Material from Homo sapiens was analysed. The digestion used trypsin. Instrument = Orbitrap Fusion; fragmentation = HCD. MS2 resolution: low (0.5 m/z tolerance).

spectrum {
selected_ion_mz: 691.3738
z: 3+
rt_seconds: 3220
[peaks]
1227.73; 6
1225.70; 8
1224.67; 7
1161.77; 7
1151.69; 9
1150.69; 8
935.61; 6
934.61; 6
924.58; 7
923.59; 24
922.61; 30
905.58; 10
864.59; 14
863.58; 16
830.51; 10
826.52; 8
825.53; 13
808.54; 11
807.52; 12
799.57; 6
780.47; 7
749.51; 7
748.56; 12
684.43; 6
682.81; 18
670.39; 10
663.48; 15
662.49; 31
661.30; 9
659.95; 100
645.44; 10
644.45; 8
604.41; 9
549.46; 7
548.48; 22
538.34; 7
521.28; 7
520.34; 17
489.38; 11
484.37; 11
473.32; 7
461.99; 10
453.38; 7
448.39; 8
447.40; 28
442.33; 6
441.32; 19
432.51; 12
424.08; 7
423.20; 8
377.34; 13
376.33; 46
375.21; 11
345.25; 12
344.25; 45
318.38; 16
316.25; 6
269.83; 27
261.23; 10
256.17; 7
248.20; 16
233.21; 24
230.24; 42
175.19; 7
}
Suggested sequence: (+229.16)-NPPPLDASEPYNTAK(+229.16)
Estimated confidence: confident, 99%
Mods: a TMT 6/10/11-plex tag on the N-terminus and a TMT 6/10/11-plex tag on K15; Formula: C87[13C]8H148N20[15N]2O29; Intensity explained: 48%; Protein: Lipoyl synthase, mitochondrial (LIAS, O43766); Residues: 151-165; Protein's organism: Homo sapiens
Peak labels:
* 376.33 = y1
* 344.25 = b1
* 662.49 = y4
* 922.61 = y6
* 447.40 = y2
* 548.48 = y3
* 441.32 = b2
* 520.34 = b3-H2O
* 863.58 = b6
* 318.38 = b4^2+
* 663.48 = y4 iso1
* 825.53 = y5
* 377.34 = y1 iso1
* 432.51 = b6^2+
* 748.56 = b5
* 807.52 = y5-H2O or y13-H2O^2+
* 905.58 = y6-NH3
* 645.44 = y4-NH3
* 461.99 = y6^2+
* 448.39 = y2 iso1
* 1150.69 = b9
* 826.52 = y5 iso1
* 644.45 = y4-H2O
* 749.51 = b5 iso1
* 549.46 = y3 iso1
* 538.34 = b3
* 442.33 = b2 iso1
* 316.25 = a1
* 934.61 = b7